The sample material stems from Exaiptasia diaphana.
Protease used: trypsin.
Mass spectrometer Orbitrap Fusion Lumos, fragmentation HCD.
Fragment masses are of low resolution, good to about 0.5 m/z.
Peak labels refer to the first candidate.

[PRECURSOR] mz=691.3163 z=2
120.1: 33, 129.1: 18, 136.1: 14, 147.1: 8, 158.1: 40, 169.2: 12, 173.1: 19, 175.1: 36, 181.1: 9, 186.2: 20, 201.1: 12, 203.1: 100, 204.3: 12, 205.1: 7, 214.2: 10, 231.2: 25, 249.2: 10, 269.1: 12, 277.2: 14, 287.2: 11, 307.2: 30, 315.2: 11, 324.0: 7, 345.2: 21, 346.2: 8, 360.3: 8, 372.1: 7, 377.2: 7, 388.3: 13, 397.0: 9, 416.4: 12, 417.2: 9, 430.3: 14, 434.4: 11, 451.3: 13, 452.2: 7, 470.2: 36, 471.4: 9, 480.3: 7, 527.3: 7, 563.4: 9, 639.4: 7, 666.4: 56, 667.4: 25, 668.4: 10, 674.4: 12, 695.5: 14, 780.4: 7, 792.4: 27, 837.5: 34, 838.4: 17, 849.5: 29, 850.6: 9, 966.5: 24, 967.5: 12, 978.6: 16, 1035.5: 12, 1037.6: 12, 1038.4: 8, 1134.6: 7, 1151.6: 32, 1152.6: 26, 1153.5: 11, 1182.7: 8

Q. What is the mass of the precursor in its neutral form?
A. Mass (neutral) 1380.618 Da, computed as (m/z − 1.00728) × 2.

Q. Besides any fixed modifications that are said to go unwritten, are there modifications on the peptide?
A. Yes. To report: carbamidomethylation on C11.

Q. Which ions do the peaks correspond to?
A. y1-H2O at 129.1; imm. Y at 136.1; y1 at 147.1; a2 at 203.1; b2 at 231.2; y2 at 307.2; b3 at 345.2; a4 at 388.3; b4 at 416.4; y3 at 470.2; y3+i at 471.4; b5-H2O at 527.3; y5 at 666.4; y5+i at 667.4; y6 at 780.4; y7 at 837.5; y7+i at 838.4; y8 at 966.5; y8+i at 967.5; y9 at 1037.6; y9+i at 1038.4; y10-NH3 at 1134.6; y10 at 1151.6; y10+i at 1152.6

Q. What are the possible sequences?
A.
1. MVNAEGNPVYC(cam)K, 0.99

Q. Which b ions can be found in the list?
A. b2, b3 and b4.

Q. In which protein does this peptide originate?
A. Catalase (A0A913WTG8), residues 220 to 231; it is shared, with other genes numbering 1.

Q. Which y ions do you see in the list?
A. y1, y2, y3, y5, y6, y7, y8, y9 and y10.